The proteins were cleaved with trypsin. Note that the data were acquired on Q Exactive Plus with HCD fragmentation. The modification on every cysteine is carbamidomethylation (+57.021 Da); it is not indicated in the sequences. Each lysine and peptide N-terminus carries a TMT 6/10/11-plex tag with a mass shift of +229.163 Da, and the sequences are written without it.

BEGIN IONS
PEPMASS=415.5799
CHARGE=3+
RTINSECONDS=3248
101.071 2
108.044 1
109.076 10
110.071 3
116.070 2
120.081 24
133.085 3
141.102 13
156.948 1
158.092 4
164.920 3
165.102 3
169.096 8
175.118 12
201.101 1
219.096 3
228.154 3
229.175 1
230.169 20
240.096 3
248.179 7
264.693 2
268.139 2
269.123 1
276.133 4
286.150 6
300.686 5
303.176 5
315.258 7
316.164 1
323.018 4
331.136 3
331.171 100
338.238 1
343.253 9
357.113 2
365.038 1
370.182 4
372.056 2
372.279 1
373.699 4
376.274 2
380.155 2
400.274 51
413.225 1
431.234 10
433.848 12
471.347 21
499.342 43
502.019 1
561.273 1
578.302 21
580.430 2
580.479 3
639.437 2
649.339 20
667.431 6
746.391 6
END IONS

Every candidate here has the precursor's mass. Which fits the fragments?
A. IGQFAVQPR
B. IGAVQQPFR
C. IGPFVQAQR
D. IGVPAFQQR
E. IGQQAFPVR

The answer is IGVPAFQQR, option D. b and y ions matched to peaks: 3 for A, 3 for B, 4 for C, 11 for D and 3 for E.

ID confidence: 0.99
Explained peaks: {"101.07": "imm Q", "120.08": "imm F", "141.10": "internal PA-28", "158.09": "y1-17", "169.10": "internal PA", "175.12": "y1", "230.17": "cleaved tag", "276.13": "internal FQ", "286.15": "y2-17", "303.18": "y2", "315.26": "a1", "316.16": "internal PAF", "343.25": "b1", "372.28": "a2", "373.70": "y6(2+)", "400.27": "b2", "413.23": "y3-18", "431.23": "y3", "471.35": "a3", "499.34": "b3", "561.27": "y4-17", "578.30": "y4", "639.44": "a5", "649.34": "y5", "667.43": "b5", "746.39": "y6"}